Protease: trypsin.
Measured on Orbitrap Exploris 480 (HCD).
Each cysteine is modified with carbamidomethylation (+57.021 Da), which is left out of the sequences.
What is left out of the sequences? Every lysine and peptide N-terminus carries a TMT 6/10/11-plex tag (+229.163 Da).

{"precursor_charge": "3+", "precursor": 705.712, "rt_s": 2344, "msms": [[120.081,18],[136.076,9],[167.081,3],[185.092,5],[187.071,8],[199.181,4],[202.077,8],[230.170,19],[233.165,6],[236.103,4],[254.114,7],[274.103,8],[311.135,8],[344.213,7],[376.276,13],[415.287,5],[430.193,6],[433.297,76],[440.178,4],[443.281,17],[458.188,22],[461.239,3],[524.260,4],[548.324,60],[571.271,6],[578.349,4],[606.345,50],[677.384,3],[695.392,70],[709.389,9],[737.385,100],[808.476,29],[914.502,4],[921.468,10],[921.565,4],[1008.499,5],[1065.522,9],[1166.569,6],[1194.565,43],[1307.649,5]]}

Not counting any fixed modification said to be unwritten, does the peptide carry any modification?
Nope.

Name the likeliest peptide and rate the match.
NVYMPSSGEILFDGK (confident, 99%)

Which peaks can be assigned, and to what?
b4 at 737.385; y2 at 433.297; y4 at 695.392; y3 at 548.324; b3 at 606.345; b9 at 1194.565; y5 at 808.476; PSSGE internal at 458.188; cleaved tag at 230.170; F immonium at 120.081; b2 at 443.281; y1 at 376.276; b6 at 921.468; a4 at 709.389; b8 at 1065.522; Y immonium at 136.076; SGE internal at 274.103; GE internal at 187.071; b1 at 344.213; a9 at 1166.569; PSSGEI internal at 571.271; a2 at 415.287; b10 at 1307.649; PS internal at 185.092; b7 at 1008.499; y6 at 921.565; a3 at 578.349; y4-H2O at 677.384; PS-H2O internal at 167.081

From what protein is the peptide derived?
ATP-binding cassette domain-containing protein (EG352_13820, A0A2P1DW00, Chryseobacterium indologenes), residues 49 to 63; it is shared, with other genes numbering 1.

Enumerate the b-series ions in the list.
b1, b2, b3, b4, b6, b7, b8, b9 and b10.

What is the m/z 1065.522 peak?
m/z 1065.522: b8, the first 8 residues (NVYMPSSG), charge 1+.

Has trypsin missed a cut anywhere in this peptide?
Missed sites: 0.